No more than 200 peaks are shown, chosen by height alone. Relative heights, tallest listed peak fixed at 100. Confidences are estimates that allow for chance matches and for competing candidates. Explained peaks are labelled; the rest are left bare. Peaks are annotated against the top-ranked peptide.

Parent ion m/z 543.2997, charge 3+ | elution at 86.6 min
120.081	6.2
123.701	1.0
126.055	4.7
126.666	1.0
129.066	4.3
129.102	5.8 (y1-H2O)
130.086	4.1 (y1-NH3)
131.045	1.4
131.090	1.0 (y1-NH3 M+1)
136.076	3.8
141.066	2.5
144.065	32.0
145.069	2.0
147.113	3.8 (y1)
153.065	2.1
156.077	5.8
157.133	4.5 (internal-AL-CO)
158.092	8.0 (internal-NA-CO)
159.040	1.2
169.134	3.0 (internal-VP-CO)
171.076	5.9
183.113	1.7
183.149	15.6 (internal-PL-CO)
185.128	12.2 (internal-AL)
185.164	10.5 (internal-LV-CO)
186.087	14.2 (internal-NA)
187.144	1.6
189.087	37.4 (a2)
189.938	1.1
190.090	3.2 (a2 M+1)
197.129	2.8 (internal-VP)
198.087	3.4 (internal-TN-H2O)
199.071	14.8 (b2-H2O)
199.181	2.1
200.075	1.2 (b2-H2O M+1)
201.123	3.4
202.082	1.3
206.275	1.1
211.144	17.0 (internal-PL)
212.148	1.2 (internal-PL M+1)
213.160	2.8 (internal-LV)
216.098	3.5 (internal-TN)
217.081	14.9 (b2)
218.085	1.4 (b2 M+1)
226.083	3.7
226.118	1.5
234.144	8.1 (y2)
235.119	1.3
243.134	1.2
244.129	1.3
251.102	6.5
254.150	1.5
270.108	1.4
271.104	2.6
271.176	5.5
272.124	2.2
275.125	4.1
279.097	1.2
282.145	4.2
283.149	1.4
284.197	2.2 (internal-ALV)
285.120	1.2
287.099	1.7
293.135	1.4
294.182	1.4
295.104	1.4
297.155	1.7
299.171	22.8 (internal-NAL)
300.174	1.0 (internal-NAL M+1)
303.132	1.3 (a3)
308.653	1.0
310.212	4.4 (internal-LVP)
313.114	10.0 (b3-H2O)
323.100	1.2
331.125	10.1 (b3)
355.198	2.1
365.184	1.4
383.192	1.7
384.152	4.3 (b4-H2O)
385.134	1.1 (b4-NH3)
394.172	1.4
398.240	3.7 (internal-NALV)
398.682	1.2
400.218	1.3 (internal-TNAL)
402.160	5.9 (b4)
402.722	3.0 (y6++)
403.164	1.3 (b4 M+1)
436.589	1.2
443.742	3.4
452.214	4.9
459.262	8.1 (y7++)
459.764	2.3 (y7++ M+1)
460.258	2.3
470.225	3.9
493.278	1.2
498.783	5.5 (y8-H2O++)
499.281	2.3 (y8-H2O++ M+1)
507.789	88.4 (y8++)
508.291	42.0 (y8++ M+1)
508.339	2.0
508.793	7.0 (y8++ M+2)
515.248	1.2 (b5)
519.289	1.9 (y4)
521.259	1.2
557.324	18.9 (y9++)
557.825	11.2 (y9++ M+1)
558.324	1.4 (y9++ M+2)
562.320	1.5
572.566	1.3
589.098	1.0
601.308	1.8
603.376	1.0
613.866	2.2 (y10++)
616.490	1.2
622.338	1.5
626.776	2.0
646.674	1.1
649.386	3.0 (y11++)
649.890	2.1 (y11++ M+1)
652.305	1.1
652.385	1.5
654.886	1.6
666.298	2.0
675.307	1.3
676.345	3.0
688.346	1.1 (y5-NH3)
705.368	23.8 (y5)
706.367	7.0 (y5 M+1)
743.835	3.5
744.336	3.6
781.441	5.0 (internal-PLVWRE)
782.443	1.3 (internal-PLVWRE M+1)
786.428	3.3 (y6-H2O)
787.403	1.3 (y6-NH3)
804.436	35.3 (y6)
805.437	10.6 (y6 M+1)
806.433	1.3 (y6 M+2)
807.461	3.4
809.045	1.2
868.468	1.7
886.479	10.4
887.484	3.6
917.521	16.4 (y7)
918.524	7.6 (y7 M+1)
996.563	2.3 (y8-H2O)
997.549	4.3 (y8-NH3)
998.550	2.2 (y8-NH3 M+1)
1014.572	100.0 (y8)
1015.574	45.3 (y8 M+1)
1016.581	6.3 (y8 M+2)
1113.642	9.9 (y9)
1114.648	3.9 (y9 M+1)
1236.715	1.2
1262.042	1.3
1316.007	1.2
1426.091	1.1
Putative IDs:
1. DTNALVPLVWRESK: almost certain
Modifications: none | Elemental formula: C73H118N20O22 | Intensity explained: 77% | Bond coverage: 11 of 13 | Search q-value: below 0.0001 | Order not shown by the fragments: D1-T2, R11-E12

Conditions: Digestion enzyme: trypsin. Instrument: Orbitrap Exploris 480, HCD.